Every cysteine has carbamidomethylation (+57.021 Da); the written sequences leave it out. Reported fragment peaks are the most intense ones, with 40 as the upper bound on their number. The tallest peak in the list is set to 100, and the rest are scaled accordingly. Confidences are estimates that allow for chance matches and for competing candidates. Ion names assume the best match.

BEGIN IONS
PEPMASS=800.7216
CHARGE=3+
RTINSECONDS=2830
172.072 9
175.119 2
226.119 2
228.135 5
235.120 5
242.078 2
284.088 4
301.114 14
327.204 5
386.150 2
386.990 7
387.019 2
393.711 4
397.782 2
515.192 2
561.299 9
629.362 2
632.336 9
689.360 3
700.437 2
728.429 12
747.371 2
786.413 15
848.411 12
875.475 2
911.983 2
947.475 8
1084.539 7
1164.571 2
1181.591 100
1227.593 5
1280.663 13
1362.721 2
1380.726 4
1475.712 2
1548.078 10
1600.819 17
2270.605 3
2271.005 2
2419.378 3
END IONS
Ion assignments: 1181.591: y(10), 301.114: b(3), 1280.663: y(11), 848.411: y(7), 632.336: y(5), 172.072: b(2), 947.475: y(8), 1084.539: y(9), 235.120: PH internal, 327.204: VQV internal, 228.135: VQ internal, 284.088: b(3)-NH3, 175.119: y(1), 747.371: y(6), 1164.571: y(10)-NH3
Shortlist:
- NGEYDGGTVQVVPHVTDEIQSR (probable, 90%)
Elemental formula: C101H158N30O38 | Error: +3.2 ppm | Share of listed intensity explained: 63% | Bonds covered: 10 of 21 | Protein match: CTP synthase (pyrG, A0A0B7GX09) | Position in protein: 105-126 | Neutral mass: 2399.143 Da | Order not fixed by the main ion series: N1-G2, Y4-V11, E18-S21

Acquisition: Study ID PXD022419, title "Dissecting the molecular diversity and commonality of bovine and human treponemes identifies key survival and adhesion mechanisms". The sample: organism: Treponema phagedenis; material: cell pellet. Digest: trypsin. Instrument | Q Exactive.